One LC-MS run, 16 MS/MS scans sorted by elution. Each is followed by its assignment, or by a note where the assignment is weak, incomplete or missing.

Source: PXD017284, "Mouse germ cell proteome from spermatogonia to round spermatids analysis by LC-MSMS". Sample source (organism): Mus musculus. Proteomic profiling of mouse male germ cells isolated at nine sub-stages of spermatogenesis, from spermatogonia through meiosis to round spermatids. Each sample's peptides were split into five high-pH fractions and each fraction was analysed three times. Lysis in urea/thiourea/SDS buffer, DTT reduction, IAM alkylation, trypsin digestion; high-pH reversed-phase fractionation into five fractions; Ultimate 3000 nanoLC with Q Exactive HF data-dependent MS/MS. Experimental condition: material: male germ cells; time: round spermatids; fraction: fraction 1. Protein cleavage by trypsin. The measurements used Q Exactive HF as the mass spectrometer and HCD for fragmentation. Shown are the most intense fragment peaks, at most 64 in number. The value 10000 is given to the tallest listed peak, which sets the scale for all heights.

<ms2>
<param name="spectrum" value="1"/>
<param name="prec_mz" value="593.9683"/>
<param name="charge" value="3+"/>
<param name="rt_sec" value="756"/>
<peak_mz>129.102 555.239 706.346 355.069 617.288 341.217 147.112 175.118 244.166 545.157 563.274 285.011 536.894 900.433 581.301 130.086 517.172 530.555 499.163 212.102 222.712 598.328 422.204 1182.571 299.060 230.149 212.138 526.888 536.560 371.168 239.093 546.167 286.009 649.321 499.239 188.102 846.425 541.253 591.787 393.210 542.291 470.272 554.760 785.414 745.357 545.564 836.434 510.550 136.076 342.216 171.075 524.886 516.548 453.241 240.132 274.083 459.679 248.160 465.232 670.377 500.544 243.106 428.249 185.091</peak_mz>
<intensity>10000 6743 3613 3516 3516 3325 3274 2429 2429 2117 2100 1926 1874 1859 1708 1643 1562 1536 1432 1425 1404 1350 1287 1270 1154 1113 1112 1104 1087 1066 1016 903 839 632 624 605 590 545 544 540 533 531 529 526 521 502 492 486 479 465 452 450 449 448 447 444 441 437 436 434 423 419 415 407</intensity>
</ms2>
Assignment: KVNQQPNAN(deam)DKNSPPK (0.95)
Modifications: deamidation on N9
Matched peaks:
| m/z | ion |
|---|---|
| 129.102 | y1-H2O |
| 130.086 | y1-NH3 |
| 147.112 | y1 |
| 244.166 | y2 |
| 341.217 | y3 |
| 342.216 | b3 |
| 371.168 | NQQ internal |
| 393.210 | y7++ |
| 428.249 | y4 |
| 453.241 | b4-NH3 |
| 470.272 | b4 |
| 542.291 | y5 |
| 581.301 | b5-NH3 |
| 591.787 | y11++ |
| 598.328 | b5 |
| 785.414 | y7 |
| 900.433 | y8 |
| 1182.571 | y11 |

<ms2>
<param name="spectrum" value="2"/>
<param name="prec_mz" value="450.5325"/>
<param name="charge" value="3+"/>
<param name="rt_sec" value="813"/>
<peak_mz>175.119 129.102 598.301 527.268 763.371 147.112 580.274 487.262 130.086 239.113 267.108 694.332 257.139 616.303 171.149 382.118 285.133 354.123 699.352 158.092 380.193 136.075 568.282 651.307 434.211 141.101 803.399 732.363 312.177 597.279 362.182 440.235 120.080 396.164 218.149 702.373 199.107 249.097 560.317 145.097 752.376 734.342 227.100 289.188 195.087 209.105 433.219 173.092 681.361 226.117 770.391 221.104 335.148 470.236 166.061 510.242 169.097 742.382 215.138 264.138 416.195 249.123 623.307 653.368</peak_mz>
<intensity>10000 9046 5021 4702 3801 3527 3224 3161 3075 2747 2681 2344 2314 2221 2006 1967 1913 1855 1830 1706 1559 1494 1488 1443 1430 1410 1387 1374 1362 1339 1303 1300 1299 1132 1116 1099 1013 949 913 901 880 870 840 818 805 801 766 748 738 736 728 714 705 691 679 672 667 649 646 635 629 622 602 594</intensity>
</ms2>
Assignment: C(pyrocam)THPETNTHAAK (0.40); alternatively another sequence or form (0.60)
Matched peaks:
| m/z | ion |
|---|---|
| 129.102 | y1-H2O |
| 130.086 | y1-NH3 |
| 145.097 | y3++ |
| 147.112 | y1 |
| 218.149 | y2 |
| 289.188 | y3 |
| 354.123 | a3 |
| 382.118 | b3 |
| 742.382 | y7 |

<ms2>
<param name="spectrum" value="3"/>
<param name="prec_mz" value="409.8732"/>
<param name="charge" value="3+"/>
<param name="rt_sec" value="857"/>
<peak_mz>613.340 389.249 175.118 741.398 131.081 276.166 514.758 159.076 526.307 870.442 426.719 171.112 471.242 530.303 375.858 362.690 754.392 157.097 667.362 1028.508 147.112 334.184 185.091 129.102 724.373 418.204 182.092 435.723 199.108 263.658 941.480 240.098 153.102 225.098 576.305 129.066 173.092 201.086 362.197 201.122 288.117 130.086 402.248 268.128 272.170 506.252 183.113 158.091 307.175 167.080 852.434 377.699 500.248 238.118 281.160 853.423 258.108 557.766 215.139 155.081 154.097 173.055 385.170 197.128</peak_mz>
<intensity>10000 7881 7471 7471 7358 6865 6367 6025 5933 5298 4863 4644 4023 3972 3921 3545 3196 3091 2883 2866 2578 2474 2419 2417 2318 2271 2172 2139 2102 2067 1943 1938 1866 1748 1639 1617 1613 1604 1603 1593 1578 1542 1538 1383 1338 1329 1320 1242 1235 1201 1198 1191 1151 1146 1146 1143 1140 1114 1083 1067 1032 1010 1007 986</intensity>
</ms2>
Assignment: TPSAEQSHITR at M+1 (0.99)
Modifications: none
Matched peaks:
| m/z | ion |
|---|---|
| 131.081 | SA-CO internal |
| 157.097 | PS-CO internal |
| 158.091 | y1-NH3 |
| 159.076 | SA internal |
| 167.080 | PS-H2O internal |
| 171.112 | a2 |
| 173.092 | AE-CO internal |
| 175.118 | y1 |
| 185.091 | PS internal |
| 197.128 | IT-H2O internal |
| 199.108 | b2 |
| 201.086 | AE internal |
| 215.139 | IT internal |
| 225.098 | SH internal |
| 240.098 | EQ-H2O internal |
| 258.108 | EQ internal |
| 263.658 | y4++ |
| 268.128 | b3-H2O |
| 276.166 | y2 |
| 288.117 | SAE internal |
| 307.175 | y5++ |
| 362.197 | y6-H2O++ |
| 362.690 | y6-NH3++ |
| 375.858 | y10+++ |
| 385.170 | PSAE internal |
| 389.249 | y3 |
| 426.719 | y7-H2O++ |
| 435.723 | y7++ |
| 471.242 | y8++ |
| 514.758 | y9++ |
| 526.307 | y4 |
| 613.340 | y5 |
| 724.373 | y6-NH3 |
| 741.398 | y6 |
| 852.434 | y7-H2O |
| 870.442 | y7 |
| 941.480 | y8 |
| 1028.508 | y9 |

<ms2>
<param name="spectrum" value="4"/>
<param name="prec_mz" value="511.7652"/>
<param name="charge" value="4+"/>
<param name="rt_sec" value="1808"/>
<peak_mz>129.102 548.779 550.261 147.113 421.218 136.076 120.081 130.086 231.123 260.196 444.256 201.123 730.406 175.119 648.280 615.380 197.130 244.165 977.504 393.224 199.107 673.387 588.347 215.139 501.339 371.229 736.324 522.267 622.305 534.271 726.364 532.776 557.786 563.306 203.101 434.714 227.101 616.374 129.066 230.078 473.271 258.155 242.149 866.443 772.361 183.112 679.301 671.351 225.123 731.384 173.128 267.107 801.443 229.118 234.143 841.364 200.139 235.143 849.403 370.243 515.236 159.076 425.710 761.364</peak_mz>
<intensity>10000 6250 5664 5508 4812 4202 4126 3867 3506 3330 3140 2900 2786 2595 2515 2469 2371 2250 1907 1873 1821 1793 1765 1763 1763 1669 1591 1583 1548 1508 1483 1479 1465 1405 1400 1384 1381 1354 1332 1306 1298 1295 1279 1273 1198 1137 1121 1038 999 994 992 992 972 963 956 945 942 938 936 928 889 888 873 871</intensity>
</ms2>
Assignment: RTYEEGLKHEAN(deam)NLQLK (0.75); alternatively RTYEEGLKHEANN(deam)LQLK (0.20)
The fragments leave the site open.
Matched peaks, assuming the first:
| m/z | ion |
|---|---|
| 129.102 | y1-H2O |
| 130.086 | y1-NH3 |
| 136.076 | immonium Y |
| 147.113 | y1 |
| 230.078 | N(deam)N internal |
| 242.149 | LQ internal |
| 258.155 | b2 |
| 260.196 | y2 |
| 267.107 | HE internal |
| 370.243 | y3-H2O |
| 371.229 | y3-NH3 |
| 393.224 | a3 |
| 421.218 | b3 |
| 501.339 | y4 |
| 515.236 | b13+++ |
| 522.267 | a4 |
| 534.271 | y9++ |
| 548.779 | b9-H2O++ |
| 550.261 | b4 |
| 557.786 | b9++ |
| 615.380 | y5 |
| 622.305 | b10++ |
| 679.301 | b5 |
| 730.406 | y6 |
| 736.324 | b6 |
| 772.361 | b13++ |
| 801.443 | y7 |
| 849.403 | b7 |
| 977.504 | b8 |

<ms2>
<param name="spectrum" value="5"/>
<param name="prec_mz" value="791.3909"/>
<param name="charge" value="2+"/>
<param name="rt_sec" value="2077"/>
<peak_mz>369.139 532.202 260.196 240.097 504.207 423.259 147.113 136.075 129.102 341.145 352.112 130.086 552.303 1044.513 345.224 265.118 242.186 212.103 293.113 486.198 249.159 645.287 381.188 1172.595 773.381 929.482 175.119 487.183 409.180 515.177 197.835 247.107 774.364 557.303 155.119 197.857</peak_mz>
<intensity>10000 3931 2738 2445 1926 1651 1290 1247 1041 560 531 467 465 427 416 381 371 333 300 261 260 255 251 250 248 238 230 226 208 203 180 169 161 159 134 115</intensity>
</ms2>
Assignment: VDGHKDIQMPDGIR at M+1 (0.85); alternatively another sequence or form (0.15)
Modifications: none
Matched peaks:
| m/z | ion |
|---|---|
| 175.119 | y1 |
| 345.224 | y3 |
| 381.188 | a4 |
| 409.180 | b4 |
| 557.303 | y5 |
| 929.482 | y8 |
| 1044.513 | y9 |
| 1172.595 | y10 |

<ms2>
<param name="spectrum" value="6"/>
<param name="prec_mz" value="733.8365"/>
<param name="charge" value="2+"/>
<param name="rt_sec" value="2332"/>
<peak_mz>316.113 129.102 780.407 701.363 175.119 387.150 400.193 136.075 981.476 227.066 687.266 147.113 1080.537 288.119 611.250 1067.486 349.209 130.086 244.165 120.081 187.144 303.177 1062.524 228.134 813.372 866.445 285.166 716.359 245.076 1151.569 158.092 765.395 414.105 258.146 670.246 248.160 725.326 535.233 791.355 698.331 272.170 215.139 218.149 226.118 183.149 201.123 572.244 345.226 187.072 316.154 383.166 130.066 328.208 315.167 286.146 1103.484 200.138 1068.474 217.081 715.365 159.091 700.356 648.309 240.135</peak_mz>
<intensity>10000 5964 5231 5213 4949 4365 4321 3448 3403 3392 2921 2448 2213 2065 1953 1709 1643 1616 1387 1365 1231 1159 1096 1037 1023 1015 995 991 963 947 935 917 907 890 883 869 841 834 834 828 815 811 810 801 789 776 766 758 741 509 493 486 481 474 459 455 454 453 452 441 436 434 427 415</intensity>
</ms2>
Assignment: RQN(deam)GDDPLMTYR (0.35); alternatively another sequence or form (0.65)
Matched peaks:
| m/z | ion |
|---|---|
| 136.075 | immonium Y |
| 158.092 | y1-NH3 |
| 175.119 | y1 |
| 285.166 | b2 |
| 383.166 | b3-NH3 |
| 400.193 | b3 |
| 572.244 | b5 |
| 670.246 | b6-NH3 |
| 687.266 | b6 |
| 725.326 | parent-NH3++ |
| 780.407 | y6 |
| 1067.486 | y9 |

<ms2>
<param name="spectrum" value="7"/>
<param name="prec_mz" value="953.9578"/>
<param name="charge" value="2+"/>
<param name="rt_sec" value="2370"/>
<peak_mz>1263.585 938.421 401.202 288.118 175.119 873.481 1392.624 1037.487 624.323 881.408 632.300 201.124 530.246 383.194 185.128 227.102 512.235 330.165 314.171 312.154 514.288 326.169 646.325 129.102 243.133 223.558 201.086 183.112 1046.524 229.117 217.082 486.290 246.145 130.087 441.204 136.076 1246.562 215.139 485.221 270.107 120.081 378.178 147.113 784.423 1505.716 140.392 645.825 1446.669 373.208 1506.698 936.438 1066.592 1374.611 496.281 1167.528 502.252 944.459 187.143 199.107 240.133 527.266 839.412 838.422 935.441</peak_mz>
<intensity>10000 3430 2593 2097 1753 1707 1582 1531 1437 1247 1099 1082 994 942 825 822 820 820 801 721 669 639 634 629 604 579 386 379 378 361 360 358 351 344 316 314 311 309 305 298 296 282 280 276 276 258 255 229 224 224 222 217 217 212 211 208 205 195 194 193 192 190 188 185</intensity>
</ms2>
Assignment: LSEALEPEVGPC(cam)PGSAHR at M+1 (0.99)
Modifications: carbamidomethylation on C12
Matched peaks:
| m/z | ion |
|---|---|
| 175.119 | y1 |
| 183.112 | b2-H2O |
| 185.128 | AL internal |
| 199.107 | EP-CO internal |
| 201.086 | EA internal |
| 201.124 | b2 |
| 215.139 | LE-CO internal |
| 217.082 | SE internal |
| 227.102 | EP internal |
| 229.117 | EV internal |
| 243.133 | LE internal |
| 270.107 | SEA-H2O internal |
| 288.118 | SEA internal |
| 312.154 | b3-H2O |
| 314.171 | EAL internal |
| 326.169 | PEV internal |
| 330.165 | b3 |
| 373.208 | a4 |
| 383.194 | b4-H2O |
| 401.202 | b4 |
| 486.290 | a5 |
| 496.281 | b5-H2O |
| 514.288 | b5 |
| 527.266 | y5 |
| 624.323 | y6 |
| 632.300 | y12++ |
| 881.408 | y8 |
| 938.421 | y9 |
| 944.459 | parent-H2O++ |
| 1037.487 | y10 |
| 1246.562 | y12-NH3 |
| 1263.585 | y12 |
| 1374.611 | y13-H2O |
| 1392.624 | y13 |
| 1505.716 | y14 |

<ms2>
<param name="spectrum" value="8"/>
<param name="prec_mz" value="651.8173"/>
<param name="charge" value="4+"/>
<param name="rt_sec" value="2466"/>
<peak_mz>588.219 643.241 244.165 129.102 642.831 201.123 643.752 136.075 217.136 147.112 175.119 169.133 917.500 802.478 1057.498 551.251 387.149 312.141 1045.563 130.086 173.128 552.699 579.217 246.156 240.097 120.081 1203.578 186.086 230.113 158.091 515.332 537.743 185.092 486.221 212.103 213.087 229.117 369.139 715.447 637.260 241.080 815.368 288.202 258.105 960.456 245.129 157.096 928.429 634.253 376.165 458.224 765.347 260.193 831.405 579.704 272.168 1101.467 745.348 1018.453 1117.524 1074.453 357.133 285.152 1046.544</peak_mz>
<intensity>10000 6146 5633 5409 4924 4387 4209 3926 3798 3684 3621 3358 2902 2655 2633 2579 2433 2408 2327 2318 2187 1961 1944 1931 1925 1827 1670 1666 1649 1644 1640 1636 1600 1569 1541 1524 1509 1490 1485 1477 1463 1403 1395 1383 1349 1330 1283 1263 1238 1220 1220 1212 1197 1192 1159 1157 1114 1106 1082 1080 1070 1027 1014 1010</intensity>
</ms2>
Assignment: PSSDVHAGLGELTHGSVETQETQPK (0.90)
Modifications: none
Matched peaks:
| m/z | ion |
|---|---|
| 129.102 | y1-H2O |
| 130.086 | y1-NH3 |
| 147.112 | y1 |
| 157.096 | a2 |
| 185.092 | b2 |
| 244.165 | y2 |
| 312.141 | b6++ |
| 369.139 | b4-H2O |
| 376.165 | b8++ |
| 387.149 | b4 |
| 458.224 | a5 |
| 486.221 | b5 |
| 831.405 | y7 |
| 960.456 | y8 |
| 1057.498 | b21-H2O++ |
| 1203.578 | y11 |

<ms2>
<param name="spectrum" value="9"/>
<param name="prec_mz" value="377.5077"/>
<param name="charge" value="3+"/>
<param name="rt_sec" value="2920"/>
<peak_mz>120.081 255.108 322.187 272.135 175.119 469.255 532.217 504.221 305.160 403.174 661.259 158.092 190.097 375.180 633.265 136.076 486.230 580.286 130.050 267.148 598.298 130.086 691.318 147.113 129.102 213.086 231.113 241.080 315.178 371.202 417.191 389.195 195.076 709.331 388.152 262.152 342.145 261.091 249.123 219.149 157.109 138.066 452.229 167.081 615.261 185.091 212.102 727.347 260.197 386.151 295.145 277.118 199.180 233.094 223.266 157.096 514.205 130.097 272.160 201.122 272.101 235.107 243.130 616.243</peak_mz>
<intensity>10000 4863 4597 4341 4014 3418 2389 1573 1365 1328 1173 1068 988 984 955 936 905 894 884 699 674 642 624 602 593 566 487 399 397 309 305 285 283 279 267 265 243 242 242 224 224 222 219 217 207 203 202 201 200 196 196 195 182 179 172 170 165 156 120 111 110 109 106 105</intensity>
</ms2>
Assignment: DRMEEFFR at M+1 (0.99)
Modifications: none
Matched peaks:
| m/z | ion |
|---|---|
| 120.081 | immonium F |
| 157.109 | y1-H2O |
| 158.092 | y1-NH3 |
| 175.119 | y1 |
| 233.094 | ME-CO internal |
| 249.123 | EF-CO internal |
| 255.108 | b2-NH3 |
| 261.091 | ME internal |
| 267.148 | FF-CO internal |
| 272.135 | b2 |
| 277.118 | EF internal |
| 295.145 | FF internal |
| 305.160 | y2-NH3 |
| 322.187 | y2 |
| 375.180 | a3 |
| 386.151 | b3-NH3 |
| 403.174 | b3 |
| 417.191 | RME internal |
| 452.229 | y3-NH3 |
| 469.255 | y3 |
| 504.221 | a4 |
| 514.205 | b4-H2O |
| 532.217 | b4 |
| 580.286 | y4-H2O |
| 598.298 | y4 |
| 633.265 | a5 |
| 661.259 | b5 |
| 709.331 | y5-H2O |
| 727.347 | y5 |

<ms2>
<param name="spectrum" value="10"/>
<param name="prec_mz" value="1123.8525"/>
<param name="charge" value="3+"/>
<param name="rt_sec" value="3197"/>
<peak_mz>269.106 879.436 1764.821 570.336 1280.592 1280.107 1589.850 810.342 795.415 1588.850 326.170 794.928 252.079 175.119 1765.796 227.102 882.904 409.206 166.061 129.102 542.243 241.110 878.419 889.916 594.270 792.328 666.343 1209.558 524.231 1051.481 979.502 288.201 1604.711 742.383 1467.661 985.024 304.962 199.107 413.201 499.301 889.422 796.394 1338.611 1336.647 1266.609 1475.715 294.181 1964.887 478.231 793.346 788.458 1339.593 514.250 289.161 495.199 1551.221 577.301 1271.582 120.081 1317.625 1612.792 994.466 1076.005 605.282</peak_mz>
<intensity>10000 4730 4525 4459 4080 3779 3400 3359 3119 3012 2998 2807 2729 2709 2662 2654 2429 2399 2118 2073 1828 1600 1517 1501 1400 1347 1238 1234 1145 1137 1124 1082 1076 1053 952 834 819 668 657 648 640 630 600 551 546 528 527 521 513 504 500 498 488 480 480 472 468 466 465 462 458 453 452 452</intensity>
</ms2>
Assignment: MHPEVSEPPVDSVAEPSLEESAGDHGDAGPGIR at M+1 (0.90)
Modifications: none
Matched peaks:
| m/z | ion |
|---|---|
| 175.119 | y1 |
| 199.107 | PE-CO internal |
| 227.102 | PE internal |
| 241.110 | a2 |
| 269.106 | b2 |
| 288.201 | y2 |
| 294.181 | PPV internal |
| 326.170 | PEV internal |
| 409.206 | PPVD internal |
| 413.201 | PEVS internal |
| 495.199 | b4 |
| 499.301 | y5 |
| 542.243 | PEVSE internal |
| 570.336 | y6 |
| 594.270 | b5 |
| 605.282 | y13++ |
| 742.383 | y8 |
| 792.328 | b7-H2O |
| 810.342 | b7 |
| 879.436 | y9 |
| 882.904 | y18++ |
| 994.466 | y10 |
| 1051.481 | y11 |
| 1076.005 | y22++ |
| 1209.558 | y13 |
| 1271.582 | y26-NH3++ |
| 1280.107 | y26++ |
| 1338.611 | y14 |
| 1467.661 | y15 |
| 1604.711 | b15 |
| 1764.821 | y18 |
| 1964.887 | y20 |

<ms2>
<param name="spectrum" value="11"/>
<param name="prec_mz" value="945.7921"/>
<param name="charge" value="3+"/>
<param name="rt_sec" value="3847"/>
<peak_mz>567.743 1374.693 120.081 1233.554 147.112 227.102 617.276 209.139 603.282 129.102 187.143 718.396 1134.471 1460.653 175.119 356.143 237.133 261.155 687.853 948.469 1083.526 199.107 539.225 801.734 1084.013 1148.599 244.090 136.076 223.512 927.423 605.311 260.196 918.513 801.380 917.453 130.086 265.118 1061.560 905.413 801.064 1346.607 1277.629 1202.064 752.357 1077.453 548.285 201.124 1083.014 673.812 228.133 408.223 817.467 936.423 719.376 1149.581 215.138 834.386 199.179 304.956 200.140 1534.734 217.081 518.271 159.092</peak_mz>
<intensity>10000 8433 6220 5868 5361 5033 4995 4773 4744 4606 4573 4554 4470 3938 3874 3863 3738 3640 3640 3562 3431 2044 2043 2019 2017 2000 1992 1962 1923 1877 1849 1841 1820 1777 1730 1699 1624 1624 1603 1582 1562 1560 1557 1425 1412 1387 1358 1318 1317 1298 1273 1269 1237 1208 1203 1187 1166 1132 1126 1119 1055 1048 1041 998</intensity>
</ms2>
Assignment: TLTEHHDAGDGVLNPEETTVLSEELK at M+1 (0.99)
Modifications: none
Matched peaks:
| m/z | ion |
|---|---|
| 129.102 | y1-H2O |
| 130.086 | y1-NH3 |
| 147.112 | y1 |
| 187.143 | a2 |
| 199.107 | PE-CO internal |
| 200.140 | LN-CO internal |
| 201.124 | TV internal |
| 215.138 | b2 |
| 217.081 | SE internal |
| 227.102 | PE internal |
| 228.133 | LN internal |
| 244.090 | DAG internal |
| 260.196 | y2 |
| 356.143 | PEE internal |
| 539.225 | b10++ |
| 567.743 | b11++ |
| 605.311 | y5 |
| 617.276 | b12++ |
| 673.812 | b13++ |
| 687.853 | y12++ |
| 718.396 | y6 |
| 817.467 | y7 |
| 834.386 | b7 |
| 905.413 | b8 |
| 918.513 | y8 |
| 1077.453 | b10 |
| 1134.471 | b11 |
| 1148.599 | y10 |
| 1233.554 | b12 |
| 1277.629 | y11 |
| 1346.607 | b13 |
| 1374.693 | y12 |
| 1460.653 | b14 |

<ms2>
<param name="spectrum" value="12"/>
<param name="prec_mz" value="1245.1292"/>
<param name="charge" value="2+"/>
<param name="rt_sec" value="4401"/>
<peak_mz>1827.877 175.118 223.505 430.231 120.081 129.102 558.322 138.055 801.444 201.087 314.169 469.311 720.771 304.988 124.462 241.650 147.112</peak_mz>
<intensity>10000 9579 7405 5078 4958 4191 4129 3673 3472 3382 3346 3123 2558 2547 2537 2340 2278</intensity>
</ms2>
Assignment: EALFSLGPEELGSLEDKDKPDAK at M+1 (0.90)
Modifications: none
Matched peaks:
| m/z | ion |
|---|---|
| 120.081 | immonium F |
| 129.102 | y1-H2O |
| 147.112 | y1 |
| 201.087 | b2 |
| 314.169 | b3 |
| 430.231 | y4 |
| 558.322 | y5 |
| 801.444 | y7 |
| 1827.877 | y17 |

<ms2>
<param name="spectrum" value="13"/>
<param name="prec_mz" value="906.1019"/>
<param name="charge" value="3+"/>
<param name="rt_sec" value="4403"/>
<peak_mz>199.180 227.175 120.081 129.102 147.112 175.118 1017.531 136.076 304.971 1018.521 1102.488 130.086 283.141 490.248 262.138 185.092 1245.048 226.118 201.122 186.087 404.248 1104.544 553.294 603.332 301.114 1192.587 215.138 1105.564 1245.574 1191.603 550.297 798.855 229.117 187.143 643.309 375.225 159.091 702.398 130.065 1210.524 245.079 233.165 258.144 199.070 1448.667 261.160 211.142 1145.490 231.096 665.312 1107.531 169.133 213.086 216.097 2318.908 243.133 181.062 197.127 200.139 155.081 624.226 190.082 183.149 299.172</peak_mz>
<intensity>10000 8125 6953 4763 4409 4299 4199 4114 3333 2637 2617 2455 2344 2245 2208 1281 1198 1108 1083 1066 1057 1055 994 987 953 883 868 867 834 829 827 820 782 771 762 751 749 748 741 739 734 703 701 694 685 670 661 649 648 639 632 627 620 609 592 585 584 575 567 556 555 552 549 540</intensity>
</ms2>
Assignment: ILFYNDEQDKEQSSPSMVLDIDK at M+2 (0.90)
Modifications: none
Matched peaks:
| m/z | ion |
|---|---|
| 120.081 | immonium F |
| 129.102 | y1-H2O |
| 130.086 | y1-NH3 |
| 136.076 | immonium Y |
| 147.112 | y1 |
| 185.092 | SP internal |
| 199.180 | a2 |
| 201.122 | LD-CO internal |
| 216.097 | QS internal |
| 227.175 | b2 |
| 229.117 | LD internal |
| 233.165 | LF-CO internal |
| 258.144 | KE internal |
| 261.160 | LF internal |
| 262.138 | y2 |
| 375.225 | y3 |
| 490.248 | y4 |
| 603.332 | y5 |
| 643.309 | PSMVLD internal |
| 702.398 | y6 |
| 1017.531 | y9 |
| 1104.544 | y10 |
| 1191.603 | y11 |
| 1448.667 | y13 |

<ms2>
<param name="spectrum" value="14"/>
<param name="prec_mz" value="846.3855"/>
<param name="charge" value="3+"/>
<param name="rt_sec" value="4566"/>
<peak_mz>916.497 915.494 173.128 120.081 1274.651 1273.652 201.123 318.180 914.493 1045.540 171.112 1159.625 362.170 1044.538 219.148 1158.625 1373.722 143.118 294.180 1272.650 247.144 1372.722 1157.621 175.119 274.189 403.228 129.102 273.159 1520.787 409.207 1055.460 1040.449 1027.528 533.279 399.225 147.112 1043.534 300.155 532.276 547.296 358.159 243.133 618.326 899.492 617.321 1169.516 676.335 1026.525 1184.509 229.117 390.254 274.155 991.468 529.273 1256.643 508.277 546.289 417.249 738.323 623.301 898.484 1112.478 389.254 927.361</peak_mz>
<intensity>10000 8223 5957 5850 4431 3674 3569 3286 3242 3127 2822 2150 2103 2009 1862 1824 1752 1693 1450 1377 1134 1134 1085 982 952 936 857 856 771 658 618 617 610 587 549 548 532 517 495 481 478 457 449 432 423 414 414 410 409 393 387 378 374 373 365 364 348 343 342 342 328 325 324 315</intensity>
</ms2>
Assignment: TVLSAN(deam)ADHMAQIEGLM(ox)DDVDFK (0.70); alternatively another sequence or form (0.30)
Matched peaks:
| m/z | ion |
|---|---|
| 120.081 | immonium F |
| 129.102 | y1-H2O |
| 147.112 | y1 |
| 173.128 | a2 |
| 201.123 | b2 |
| 294.180 | y2 |
| 300.155 | IEG internal |
| 362.170 | VDF internal |
| 409.207 | y3 |
| 508.277 | y4 |
| 623.301 | y5 |
| 738.323 | y6 |
| 991.468 | y9-CH4SO |
| 1055.460 | y9 |
| 1112.478 | y20++ |
| 1184.509 | y10 |

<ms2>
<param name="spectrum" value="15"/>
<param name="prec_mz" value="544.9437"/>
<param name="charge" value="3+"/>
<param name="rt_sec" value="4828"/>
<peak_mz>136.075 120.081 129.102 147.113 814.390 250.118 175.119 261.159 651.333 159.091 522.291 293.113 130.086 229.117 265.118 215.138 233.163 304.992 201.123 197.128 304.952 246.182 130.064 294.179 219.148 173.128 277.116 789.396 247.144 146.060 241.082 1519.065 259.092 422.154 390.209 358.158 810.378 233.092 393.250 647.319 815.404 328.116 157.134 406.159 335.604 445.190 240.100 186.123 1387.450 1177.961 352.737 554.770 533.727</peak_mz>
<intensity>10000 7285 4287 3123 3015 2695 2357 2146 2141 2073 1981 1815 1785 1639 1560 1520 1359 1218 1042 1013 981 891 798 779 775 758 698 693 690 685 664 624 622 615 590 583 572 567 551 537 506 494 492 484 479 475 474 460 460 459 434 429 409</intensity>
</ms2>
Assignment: IFVEESIYEEFVK at M+1 (0.99)
Modifications: none
Matched peaks:
| m/z | ion |
|---|---|
| 120.081 | immonium F |
| 129.102 | y1-H2O |
| 130.086 | y1-NH3 |
| 136.075 | immonium Y |
| 147.113 | y1 |
| 173.128 | SI-CO internal |
| 197.128 | y3++ |
| 201.123 | SI internal |
| 219.148 | FV-CO internal |
| 229.117 | VE internal |
| 233.163 | a2 |
| 241.082 | EE-H2O internal |
| 246.182 | y2 |
| 247.144 | FV internal |
| 259.092 | EE internal |
| 261.159 | b2 |
| 265.118 | YE-CO internal |
| 277.116 | EF internal |
| 293.113 | YE internal |
| 358.158 | VEE internal |
| 393.250 | y3 |
| 406.159 | EEF internal |
| 422.154 | YEE internal |
| 445.190 | VEES internal |
| 522.291 | y4 |
| 651.333 | y5 |
| 814.390 | y6 |

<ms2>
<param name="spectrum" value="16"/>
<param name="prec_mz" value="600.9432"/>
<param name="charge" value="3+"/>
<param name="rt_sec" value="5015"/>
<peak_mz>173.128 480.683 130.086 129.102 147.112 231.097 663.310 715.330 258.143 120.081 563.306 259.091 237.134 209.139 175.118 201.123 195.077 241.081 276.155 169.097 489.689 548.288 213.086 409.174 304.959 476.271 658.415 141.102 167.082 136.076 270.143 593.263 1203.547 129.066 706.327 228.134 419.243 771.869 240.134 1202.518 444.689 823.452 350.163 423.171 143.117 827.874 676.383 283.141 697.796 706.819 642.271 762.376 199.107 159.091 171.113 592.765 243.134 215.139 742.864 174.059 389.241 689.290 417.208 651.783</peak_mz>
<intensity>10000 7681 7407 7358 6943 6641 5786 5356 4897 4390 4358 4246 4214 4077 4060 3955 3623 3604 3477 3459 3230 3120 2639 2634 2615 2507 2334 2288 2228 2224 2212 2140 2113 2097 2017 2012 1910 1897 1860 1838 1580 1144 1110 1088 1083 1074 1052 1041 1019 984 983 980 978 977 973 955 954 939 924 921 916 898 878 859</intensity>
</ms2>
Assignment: EELGGLPEDFLSSLEK and a calcium ion in place of two protons (+37.947 Da), position not fixed by the fragments (0.90)
Matched peaks:
| m/z | ion |
|---|---|
| 120.081 | immonium F |
| 129.102 | y1-H2O |
| 130.086 | y1-NH3 |
| 147.112 | y1 |
| 228.134 | LGG internal |
| 231.097 | a2 |
| 241.081 | b2-H2O |
| 258.143 | y2-H2O |
| 259.091 | b2 |
| 276.155 | y2 |
| 389.241 | y3 |
| 476.271 | y4 |
| 563.306 | y5 |
| 592.765 | y10-H2O++ |
| 676.383 | y6 |
| 706.327 | y13-H2O++ |
| 706.819 | y13-NH3++ |
| 715.330 | y13++ |
| 771.869 | y14++ |
| 823.452 | y7 |
| 827.874 | y15-NH3++ |
| 1202.518 | y10 |